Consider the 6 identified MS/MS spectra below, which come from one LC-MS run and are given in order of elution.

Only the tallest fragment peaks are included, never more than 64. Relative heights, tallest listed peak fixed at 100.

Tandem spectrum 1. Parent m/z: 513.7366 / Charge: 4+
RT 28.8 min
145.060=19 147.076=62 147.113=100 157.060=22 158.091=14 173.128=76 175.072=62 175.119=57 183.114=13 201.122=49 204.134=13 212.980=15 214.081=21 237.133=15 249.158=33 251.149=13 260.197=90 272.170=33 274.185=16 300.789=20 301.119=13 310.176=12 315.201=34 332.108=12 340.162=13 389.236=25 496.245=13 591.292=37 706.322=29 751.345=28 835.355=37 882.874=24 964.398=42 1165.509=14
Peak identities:
* 147.113 = y1
* 260.197 = y2
* 173.128 = a2
* 147.076 = int. SS-CO
* 175.072 = int. SS
* 201.122 = b2
* 964.398 = y8
* 591.292 = y5
* 835.355 = y7
* 706.322 = y6
* 389.236 = y3
* 882.874 = y15++
* 157.060 = int. SS-H2O
* 145.060 = int. SG
* 183.114 = b2-H2O
* 332.108 = int. EDS
Best hit: LSSGNEEDKKEEDSDEIK
Probability correct: 0.90
Other candidates: n/a
Precursor error: -0.3 ppm; Explained intensity: 65%; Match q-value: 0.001

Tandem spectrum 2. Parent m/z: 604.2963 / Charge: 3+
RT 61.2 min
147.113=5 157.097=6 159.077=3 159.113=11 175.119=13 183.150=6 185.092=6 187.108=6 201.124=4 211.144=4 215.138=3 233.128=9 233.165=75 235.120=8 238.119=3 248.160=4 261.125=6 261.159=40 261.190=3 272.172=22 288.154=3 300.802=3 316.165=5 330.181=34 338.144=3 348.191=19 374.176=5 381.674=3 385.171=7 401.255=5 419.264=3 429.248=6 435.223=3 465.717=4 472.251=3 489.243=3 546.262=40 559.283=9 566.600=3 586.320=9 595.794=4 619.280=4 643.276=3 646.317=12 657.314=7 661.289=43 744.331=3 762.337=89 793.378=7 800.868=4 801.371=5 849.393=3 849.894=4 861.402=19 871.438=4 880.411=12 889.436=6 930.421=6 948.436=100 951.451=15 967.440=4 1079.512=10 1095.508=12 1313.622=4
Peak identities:
* 272.172 = y2
* 951.451 = y9
* 175.119 = y1
* 880.411 = y8
* 646.317 = y6
* 1079.512 = y10
* 559.283 = y5
* 793.378 = y7
* 657.314 = y12++
* 183.150 = a2
* 801.371 = y15++ isotope
* 849.894 = y16++ isotope
* 1313.622 = y12
* 211.144 = b2
* 800.868 = y15++
* 566.600 = y16+++
* 849.393 = y16++
* 472.251 = y4
Best hit: LPSAEPHQASFSSAEPR
Probability correct: 0.99
Other candidates: n/a
Precursor error: +1.4 ppm; Explained intensity: 18%; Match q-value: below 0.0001

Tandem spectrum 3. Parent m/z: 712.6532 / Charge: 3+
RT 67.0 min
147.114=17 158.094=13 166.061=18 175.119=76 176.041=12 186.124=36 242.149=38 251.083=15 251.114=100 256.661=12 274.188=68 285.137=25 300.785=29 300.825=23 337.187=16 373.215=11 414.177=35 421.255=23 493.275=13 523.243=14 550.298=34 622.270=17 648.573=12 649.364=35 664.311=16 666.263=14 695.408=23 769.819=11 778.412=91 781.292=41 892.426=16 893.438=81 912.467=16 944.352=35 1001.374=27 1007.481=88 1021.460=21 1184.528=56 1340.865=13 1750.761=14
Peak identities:
* 251.114 = b2
* 778.412 = y6
* 1007.481 = y8
* 893.438 = y7
* 175.119 = y1
* 274.188 = y2
* 781.292 = b6
* 186.124 = int. GK
* 649.364 = y5
* 414.177 = b3
* 944.352 = b7
* 550.298 = y4
* 1001.374 = b8
* 421.255 = y3
* 666.263 = b5
* 158.094 = y1-NH3
Best hit: [+42.0106]-AHYHDDYGKNDEVEFVR
Probability correct: 0.99
Other candidates: n/a
Precursor error: +1.6 ppm; Explained intensity: 64%; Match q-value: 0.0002

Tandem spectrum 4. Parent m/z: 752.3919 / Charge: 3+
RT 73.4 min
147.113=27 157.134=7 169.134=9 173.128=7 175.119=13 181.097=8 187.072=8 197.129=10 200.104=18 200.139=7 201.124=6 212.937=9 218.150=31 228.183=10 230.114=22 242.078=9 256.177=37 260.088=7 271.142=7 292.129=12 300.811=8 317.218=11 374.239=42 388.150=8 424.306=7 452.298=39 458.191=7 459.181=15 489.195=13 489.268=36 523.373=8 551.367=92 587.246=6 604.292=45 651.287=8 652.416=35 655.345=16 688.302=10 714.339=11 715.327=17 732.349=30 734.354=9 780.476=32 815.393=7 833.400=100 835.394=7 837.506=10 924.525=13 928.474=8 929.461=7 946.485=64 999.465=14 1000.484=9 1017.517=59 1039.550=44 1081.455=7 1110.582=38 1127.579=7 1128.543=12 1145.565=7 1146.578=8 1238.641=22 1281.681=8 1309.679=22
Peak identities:
* 833.400 = y8
* 551.367 = b5
* 946.485 = y9
* 1017.517 = y10
* 604.292 = y6
* 1039.550 = b10
* 374.239 = y4
* 452.298 = b4
* 1110.582 = b11
* 256.177 = b2
* 489.268 = y5
* 652.416 = b6
* 780.476 = b7
* 218.150 = y2
* 732.349 = y7
* 147.113 = y1
* 1309.679 = b13
* 1238.641 = b12
* 230.114 = int. TQ
* 200.104 = int. AQ
* 715.327 = y7-NH3
* 655.345 = b13++
* 924.525 = b9
* 1128.543 = y11-NH3
* 714.339 = y7-H2O
* 317.218 = y3
* 228.183 = a2
* 197.129 = int. VP
* 242.078 = int. GSD-H2O
* 169.134 = int. VP-CO
* 187.072 = int. DA
* 928.474 = y9-H2O
* 523.373 = a5
* 1281.681 = a13
* 271.142 = int. AQA
* 1145.565 = y11
* 200.139 = y2-H2O
* 929.461 = y9-NH3
* 1127.579 = y11-H2O
* 260.088 = int. GSD
* 815.393 = y8-H2O
* 201.124 = y2-NH3
Best hit: RVPVVTQGSDAQALTQDDGVAK
Probability correct: 0.99
Other candidates: n/a
Precursor error: -0.7 ppm; Explained intensity: 84%; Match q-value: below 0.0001

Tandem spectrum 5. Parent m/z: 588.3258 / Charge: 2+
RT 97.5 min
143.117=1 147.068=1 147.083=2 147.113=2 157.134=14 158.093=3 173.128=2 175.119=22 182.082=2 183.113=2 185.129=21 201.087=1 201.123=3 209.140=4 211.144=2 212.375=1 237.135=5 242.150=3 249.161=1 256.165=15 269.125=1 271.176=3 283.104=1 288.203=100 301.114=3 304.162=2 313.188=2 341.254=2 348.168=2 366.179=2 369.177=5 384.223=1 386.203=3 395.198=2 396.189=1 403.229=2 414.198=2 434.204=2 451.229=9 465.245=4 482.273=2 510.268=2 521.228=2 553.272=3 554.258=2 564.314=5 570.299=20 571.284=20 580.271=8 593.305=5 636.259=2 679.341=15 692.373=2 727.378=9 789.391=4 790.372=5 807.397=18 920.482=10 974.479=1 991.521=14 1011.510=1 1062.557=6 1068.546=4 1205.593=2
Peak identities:
* 175.119 = y1
* 185.129 = b2
* 807.397 = y6
* 679.341 = y5
* 256.165 = b3
* 157.134 = a2
* 991.521 = y8
* 920.482 = y7
* 451.229 = y3
* 580.271 = y4
* 1062.557 = y9
* 790.372 = y6-NH3
* 789.391 = y6-H2O
* 158.093 = y1-NH3
* 242.150 = int. LQ
* 313.188 = int. ALQ
* 304.162 = y2
* 434.204 = y3-NH3
* 395.198 = y6-H2O++
* 384.223 = int. AALQ
Best hit: LAALQVEFER
Probability correct: 0.99
Other candidates: n/a
Precursor error: +2.1 ppm; Explained intensity: 42%; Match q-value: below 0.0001
Further peaks fit a co-eluting peptide: HVEVQVFGDHHGNAVYLFER (4+), giving b2 237.135, b3 366.179, b4 465.245, y4 564.314, b5 593.305, b6 692.373, y5 727.378, y9 1068.546

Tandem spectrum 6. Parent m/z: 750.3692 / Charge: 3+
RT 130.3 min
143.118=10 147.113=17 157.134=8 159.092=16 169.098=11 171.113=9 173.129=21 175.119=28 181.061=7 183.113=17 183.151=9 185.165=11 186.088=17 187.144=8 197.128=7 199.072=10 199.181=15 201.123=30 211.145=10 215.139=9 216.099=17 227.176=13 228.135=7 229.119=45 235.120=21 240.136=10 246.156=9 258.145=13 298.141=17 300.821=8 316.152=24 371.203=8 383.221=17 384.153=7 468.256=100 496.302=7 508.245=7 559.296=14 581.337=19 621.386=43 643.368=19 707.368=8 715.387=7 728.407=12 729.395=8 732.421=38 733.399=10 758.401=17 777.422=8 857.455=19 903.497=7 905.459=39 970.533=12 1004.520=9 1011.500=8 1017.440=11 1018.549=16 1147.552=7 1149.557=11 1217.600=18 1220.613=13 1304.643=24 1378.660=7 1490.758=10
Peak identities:
* 468.256 = y4
* 229.119 = b2
* 201.123 = a2
* 1304.643 = y11
* 316.152 = b3
* 581.337 = y5
* 857.455 = y7
* 1217.600 = y10
* 298.141 = b3-H2O
* 147.113 = y1
* 258.145 = int. SLG
* 970.533 = y8
* 728.407 = y6
* 240.136 = int. SLG-H2O
* 1490.758 = y13
* 371.203 = y3
Best hit: LDSLGLC[+57.0215]SVSC[+57.0215]SLEFIPHSK
Probability correct: 0.99
Other candidates: n/a
Precursor error: -0.5 ppm; Explained intensity: 37%; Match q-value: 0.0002

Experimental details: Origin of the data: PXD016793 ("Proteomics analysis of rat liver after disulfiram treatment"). In terms of species, the sample is from Rattus norvegicus. Experimental condition: strain: Sprague-Dawley; material: liver; treatment: none (standard diet alone); dose: 0 mg/kg body weight; medium: standard diet; time: 12 weeks. The digesting enzyme was trypsin. For these measurements the instrument was Q Exactive and fragmentation was done by HCD.